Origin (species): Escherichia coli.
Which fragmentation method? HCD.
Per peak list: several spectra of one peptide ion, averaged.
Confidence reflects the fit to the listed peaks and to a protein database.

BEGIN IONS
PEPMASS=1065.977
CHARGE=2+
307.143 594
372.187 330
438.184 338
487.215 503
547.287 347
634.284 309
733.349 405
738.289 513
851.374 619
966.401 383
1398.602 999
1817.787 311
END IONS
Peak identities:
307.143,y2 +C(cam)K
438.184,y3 +M
738.289,y6 +GNE
851.374,y7 +L
966.401,y8 +D
1398.602,y12
372.187,b4
487.215,b5 +D
634.284,b6 +F
733.349,b7 +V
Leading candidate: DAKGDFVGFDIDLGNEMC(cam)K
Confidence in the match: 0.99
Mods: carbamidomethylation on C18 | Intensity explained: 88% | Cleavages seen: 9 of 18 | Protein match: Lysine/arginine/ornithine-binding periplasmic protein (argT, P09551) | Organism: Escherichia coli | Order not shown by the fragments: D1-G4, G8-I11, G14-E16, C18-K19